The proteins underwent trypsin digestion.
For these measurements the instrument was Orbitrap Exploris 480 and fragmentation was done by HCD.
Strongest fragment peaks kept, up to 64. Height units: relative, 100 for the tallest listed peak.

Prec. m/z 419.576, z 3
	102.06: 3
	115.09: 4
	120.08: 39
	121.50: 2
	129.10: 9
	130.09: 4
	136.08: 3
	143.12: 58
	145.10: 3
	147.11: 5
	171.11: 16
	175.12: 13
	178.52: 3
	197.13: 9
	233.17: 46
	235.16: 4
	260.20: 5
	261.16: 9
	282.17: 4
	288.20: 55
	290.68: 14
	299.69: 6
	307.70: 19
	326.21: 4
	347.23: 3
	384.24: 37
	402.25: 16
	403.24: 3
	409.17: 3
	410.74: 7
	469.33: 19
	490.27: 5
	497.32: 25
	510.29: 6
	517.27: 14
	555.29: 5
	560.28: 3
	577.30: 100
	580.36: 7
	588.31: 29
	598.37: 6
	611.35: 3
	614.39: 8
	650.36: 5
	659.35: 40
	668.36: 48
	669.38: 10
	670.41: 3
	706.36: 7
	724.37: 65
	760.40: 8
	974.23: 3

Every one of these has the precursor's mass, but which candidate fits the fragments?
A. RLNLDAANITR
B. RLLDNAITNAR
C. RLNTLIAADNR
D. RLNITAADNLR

RLNITAADNLR, labeled D.

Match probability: 99%
Assignments: y1 (175.12), y2 (288.20), b5-H2O 2+ (290.68), b5 2+ (299.69), b6-H2O 2+ (326.21), b3 (384.24), y3 (402.25), a4 (469.33), b4 (497.32), y4 (517.27), b5-H2O (580.36), y5 (588.31), b5 (598.37), y6 (659.35), y7 (760.40)